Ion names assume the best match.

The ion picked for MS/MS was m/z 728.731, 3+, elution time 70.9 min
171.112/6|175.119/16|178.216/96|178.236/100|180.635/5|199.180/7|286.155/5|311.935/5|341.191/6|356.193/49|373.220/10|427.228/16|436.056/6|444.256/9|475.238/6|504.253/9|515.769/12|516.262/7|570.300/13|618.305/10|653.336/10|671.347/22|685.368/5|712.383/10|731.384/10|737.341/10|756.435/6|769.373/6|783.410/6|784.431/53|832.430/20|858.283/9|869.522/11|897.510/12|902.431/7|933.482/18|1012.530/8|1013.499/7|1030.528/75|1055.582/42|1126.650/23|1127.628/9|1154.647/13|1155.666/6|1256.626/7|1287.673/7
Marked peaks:
- y_2, 341.19
- y_3, 504.25
- y_8++, 515.77
- b_5, 570.30
- y_4, 618.31
- b_6-H2O, 653.34
- b_6, 671.35
- y_5, 731.38
- a_7, 756.44
- b_7, 784.43
- y_6, 832.43
- a_8, 869.52
- b_8, 897.51
- y_7, 933.48
- y_8-H2O, 1012.53
- y_8-NH3, 1013.50
- y_8, 1030.53
- b_10, 1055.58
- a_11, 1126.65
- b_11, 1154.65
- y_11, 1287.67
Proposed peptide: RALNDTIITGVPTTINYH(+57.02)K (likely)
Neutral mass: 2183.171 Da

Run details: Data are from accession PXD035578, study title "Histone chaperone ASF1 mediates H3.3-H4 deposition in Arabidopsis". Organism of origin: Arabidopsis thaliana. Sample details: strain: Col-0; method: IP-MS, 140 min gradient, Orbitrap. Peptides were generated by digestion with trypsin. The fragments were produced by HCD.